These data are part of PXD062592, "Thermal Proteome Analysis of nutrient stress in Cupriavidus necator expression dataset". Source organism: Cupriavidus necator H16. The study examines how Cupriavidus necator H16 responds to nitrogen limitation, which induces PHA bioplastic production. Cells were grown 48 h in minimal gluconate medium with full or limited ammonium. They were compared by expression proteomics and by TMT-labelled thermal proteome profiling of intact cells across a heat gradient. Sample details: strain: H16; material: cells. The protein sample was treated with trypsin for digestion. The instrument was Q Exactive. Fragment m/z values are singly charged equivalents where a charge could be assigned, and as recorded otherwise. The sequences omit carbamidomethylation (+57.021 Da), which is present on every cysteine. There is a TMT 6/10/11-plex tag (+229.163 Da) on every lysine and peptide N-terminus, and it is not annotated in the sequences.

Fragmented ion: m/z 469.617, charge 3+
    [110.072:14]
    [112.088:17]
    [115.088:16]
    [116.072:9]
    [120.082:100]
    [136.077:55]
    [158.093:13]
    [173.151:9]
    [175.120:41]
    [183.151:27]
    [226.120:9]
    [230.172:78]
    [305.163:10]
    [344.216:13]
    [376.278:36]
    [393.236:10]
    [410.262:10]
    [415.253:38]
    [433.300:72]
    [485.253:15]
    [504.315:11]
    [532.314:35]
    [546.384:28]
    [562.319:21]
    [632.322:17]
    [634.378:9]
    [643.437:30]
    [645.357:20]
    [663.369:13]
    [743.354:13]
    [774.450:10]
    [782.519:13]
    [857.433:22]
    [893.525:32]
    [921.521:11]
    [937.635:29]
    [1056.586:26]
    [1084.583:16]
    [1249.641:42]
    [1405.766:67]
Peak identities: 376.278 y1, 433.300 y2, 546.384 y3, 643.437 y4, 344.216 b1, 415.253 b2, 562.319 b3, 663.369 b4, 645.357 b4-18, 120.082 F immonium, 230.172 whole tag
Possible identities:
1. NAFTTPIGK	high
Modified residues: only the fixed ones
Monoisotopic mass: 1405.8335 Da
Explained intensity: 42%
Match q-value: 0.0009
Protein's organism: Cupriavidus necator
Observed mass: 1405.829 Da
Stretches of unproven order: none